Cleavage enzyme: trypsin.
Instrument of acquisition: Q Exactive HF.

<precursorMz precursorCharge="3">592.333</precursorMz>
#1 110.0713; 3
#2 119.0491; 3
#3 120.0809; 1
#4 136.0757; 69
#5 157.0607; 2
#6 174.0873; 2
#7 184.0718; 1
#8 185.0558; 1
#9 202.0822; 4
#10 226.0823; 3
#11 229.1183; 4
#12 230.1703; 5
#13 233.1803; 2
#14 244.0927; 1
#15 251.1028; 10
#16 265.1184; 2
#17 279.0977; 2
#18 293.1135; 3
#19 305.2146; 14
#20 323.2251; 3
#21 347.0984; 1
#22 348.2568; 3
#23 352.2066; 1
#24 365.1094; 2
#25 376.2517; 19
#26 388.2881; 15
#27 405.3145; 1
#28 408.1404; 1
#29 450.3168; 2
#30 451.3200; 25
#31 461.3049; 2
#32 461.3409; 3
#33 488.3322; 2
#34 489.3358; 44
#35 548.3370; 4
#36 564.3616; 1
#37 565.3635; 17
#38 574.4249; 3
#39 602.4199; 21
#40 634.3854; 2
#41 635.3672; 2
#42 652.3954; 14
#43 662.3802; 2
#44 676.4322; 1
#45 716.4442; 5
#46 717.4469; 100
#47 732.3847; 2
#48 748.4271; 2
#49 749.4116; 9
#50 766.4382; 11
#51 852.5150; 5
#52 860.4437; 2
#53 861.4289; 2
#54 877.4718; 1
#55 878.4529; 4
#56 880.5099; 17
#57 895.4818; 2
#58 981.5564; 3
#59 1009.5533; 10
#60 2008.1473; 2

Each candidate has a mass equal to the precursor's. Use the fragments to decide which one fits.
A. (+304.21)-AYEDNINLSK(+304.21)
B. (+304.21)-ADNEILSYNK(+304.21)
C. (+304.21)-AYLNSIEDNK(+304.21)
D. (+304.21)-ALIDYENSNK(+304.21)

The answer is D, (+304.21)-ALIDYENSNK(+304.21). For the b and y ions, the match counts are 2 for A, 3 for B, 6 for C and 11 for D.

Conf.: 0.99
Fragment annotation: immonium Y (136.08), int NS-CO (174.09), int NS-H2O (184.07), int NS (202.08), int EN-H2O (226.08), int ID (229.12), int EN (244.09), int DY-CO (251.10), int YE-CO (265.12), int DY (279.10), int YE (293.11), whole tag (305.21), a1 (348.26), b1 (376.25), int DYE (408.14), y1 (451.32), a2 (461.34), b2 (489.34), y2-NH3 (548.34), y2 (565.36), a3 (574.42), b3 (602.42), y3-H2O (634.39), y3-NH3 (635.37), y3 (652.40), b4 (717.45), y4-H2O (748.43), y4-NH3 (749.41), y4 (766.44), a5 (852.52), y5-H2O (877.47), y5-NH3 (878.45), b5 (880.51), y5 (895.48), a6 (981.56), b6 (1009.55)